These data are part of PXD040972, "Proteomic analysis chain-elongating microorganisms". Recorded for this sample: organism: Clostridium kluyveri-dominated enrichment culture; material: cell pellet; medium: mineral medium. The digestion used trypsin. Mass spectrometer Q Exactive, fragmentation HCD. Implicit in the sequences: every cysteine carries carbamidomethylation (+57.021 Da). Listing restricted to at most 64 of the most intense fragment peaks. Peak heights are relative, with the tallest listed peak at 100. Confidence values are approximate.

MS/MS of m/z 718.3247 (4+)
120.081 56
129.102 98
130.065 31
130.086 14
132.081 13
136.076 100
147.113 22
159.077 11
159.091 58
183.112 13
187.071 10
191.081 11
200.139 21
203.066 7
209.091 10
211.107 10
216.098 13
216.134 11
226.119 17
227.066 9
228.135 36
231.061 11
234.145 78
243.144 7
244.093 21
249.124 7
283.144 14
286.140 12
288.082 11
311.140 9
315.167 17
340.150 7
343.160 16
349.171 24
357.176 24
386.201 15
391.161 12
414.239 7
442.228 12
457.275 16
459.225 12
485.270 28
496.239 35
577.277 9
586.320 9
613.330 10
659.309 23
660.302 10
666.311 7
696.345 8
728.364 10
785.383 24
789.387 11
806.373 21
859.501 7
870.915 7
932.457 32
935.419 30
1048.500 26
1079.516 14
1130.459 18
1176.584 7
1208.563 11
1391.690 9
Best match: AKDAVQDDDGDYWTNKLEFYFDSK
How sure: firm, 99%
Modified residues: none
Elemental formula: C129H180N30O45
Error: -0.8 ppm
Explained intensity: 76%
Bonds covered: 18 of 23
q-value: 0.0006
Fragment assignments:
120.081 56 imm. F
129.102 98 y(1)-H2O
130.065 31 ?
130.086 14 y(1)-NH3
132.081 13 ?
136.076 100 imm. Y
147.113 22 y(1)
159.077 11 int. DA-CO
159.091 58 imm. W
183.112 13 b(2)-NH3
187.071 10 int. DA
191.081 11 ?
200.139 21 b(2)
203.066 7 int. DS
209.091 10 ?
211.107 10 ?
216.098 13 int. TN
216.134 11 y(2)-H2O
226.119 17 ?
227.066 9 ?
228.135 36 int. VQ
231.061 11 int. DD
234.145 78 y(2)
243.144 7 b(5)^2
244.093 21 int. QD
249.124 7 ?
283.144 14 int. FY-CO
286.140 12 int. DAV
288.082 11 int. DDG
311.140 9 int. FY
315.167 17 b(3)
340.150 7 ?
343.160 16 int. VQD
349.171 24 y(3)
357.176 24 ?
386.201 15 b(4)
391.161 12 ?
414.239 7 ?
442.228 12 ?
457.275 16 a(5)
459.225 12 ?
485.270 28 b(5)
496.239 35 y(4)
577.277 9 ?
586.320 9 ?
613.330 10 b(6)
659.309 23 y(5)
660.302 10 ?
666.311 7 ?
696.345 8 y(11)^2
728.364 10 b(7)
785.383 24 ?
789.387 11 y(12)^2
806.373 21 y(6)
859.501 7 ?
870.915 7 y(13)^2
932.457 32 ?
935.419 30 y(7)
1048.500 26 y(8)
1079.516 14 ?
1130.459 18 b(11)
1176.584 7 y(9)
1208.563 11 ?
1391.690 9 y(11)